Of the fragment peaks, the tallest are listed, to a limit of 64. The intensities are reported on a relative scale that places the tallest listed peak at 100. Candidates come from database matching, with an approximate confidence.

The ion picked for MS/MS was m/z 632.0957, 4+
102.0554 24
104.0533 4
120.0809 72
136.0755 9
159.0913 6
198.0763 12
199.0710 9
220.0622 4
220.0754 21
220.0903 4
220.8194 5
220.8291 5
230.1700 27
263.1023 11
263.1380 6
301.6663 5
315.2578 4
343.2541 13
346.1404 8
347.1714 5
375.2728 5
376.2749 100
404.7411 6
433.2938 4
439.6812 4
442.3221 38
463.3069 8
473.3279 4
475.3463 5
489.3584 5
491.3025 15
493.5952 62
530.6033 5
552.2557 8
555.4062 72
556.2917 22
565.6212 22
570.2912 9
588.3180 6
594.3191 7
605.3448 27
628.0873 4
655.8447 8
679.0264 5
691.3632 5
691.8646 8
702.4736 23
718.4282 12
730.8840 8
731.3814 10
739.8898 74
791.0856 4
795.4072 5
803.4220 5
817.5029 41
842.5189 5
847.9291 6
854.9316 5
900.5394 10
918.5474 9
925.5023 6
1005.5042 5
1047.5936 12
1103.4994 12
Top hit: [TMT6plex]-LVLFDTEPAALQEILNDK[TMT6plex] + a calcium ion in place of two protons (+37.947 Da) (site open)
Reliability: 0.90
Other contenders: nothing close
Protein's organism: Oceanidesulfovibrio marinus
Interpreted peaks:
376.2749 y1
491.3025 y2
605.3448 y3
718.4282 y4
655.8447 y9++
691.3632 y10++
739.8898 y11++
854.9316 y13++
343.2541 b1
442.3221 b2
555.4062 b3
702.4736 b4
817.5029 b5
918.5474 b6
1047.5936 b7
588.3180 y3-NH3
730.8840 y11-H2O++
731.3814 y11-NH3++
795.4072 y12-H2O++
900.5394 b6-H2O
315.2578 a1
263.1023 internal FD
102.0554 E immonium
120.0809 F immonium
230.1700 intact tag
691.8646 y10++ iso1

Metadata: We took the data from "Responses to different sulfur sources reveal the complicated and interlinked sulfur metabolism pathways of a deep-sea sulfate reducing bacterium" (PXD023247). Sample species: Oceanidesulfovibrio marinus. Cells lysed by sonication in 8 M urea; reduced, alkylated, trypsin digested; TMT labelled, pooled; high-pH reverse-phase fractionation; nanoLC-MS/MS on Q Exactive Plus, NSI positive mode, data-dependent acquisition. Experimental condition: run type: fraction series; strain: CS1; material: cells. The proteins were cleaved with trypsin. Measured on Q Exactive Plus (HCD).